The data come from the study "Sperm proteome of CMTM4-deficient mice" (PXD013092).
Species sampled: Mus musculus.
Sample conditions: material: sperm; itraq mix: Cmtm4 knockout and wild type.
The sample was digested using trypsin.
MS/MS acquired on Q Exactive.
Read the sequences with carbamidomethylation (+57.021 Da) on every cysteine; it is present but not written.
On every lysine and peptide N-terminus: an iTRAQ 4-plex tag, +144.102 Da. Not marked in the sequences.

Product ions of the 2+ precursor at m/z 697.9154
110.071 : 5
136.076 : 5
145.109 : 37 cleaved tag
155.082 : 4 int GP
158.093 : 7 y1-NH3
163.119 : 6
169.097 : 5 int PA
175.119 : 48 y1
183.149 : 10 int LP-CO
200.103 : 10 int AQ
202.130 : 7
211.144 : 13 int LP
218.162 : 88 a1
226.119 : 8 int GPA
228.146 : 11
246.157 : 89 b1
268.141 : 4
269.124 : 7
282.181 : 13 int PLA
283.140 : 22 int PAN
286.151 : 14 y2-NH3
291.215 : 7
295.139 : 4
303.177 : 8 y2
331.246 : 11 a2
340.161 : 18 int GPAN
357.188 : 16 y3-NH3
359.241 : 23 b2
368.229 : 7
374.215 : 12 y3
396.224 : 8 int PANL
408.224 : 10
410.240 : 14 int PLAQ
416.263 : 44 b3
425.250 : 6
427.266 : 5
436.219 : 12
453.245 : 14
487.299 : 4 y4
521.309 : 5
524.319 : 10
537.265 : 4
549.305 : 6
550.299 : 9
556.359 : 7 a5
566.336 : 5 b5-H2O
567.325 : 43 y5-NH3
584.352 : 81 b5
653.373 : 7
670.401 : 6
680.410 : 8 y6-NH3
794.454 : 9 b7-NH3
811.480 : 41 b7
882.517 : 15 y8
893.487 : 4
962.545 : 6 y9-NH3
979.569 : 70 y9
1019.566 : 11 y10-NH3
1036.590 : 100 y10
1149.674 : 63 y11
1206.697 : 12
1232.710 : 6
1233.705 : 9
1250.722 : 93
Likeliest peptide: TLGPANLPLAQR (prob. 0.99)
Modifications: only the fixed ones; Elemental formula: C59[13C]3H107N18[15N]O17; Monoisotopic mass: 1393.8163 Da; Precursor mass error: -0.1 ppm; Intensity explained: 78%; Cleavages seen: 10 of 11; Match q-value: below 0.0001; Protein's organism: Mus musculus; Observed mass: 1393.816 Da; Residues whose order the peaks leave open: N6-L7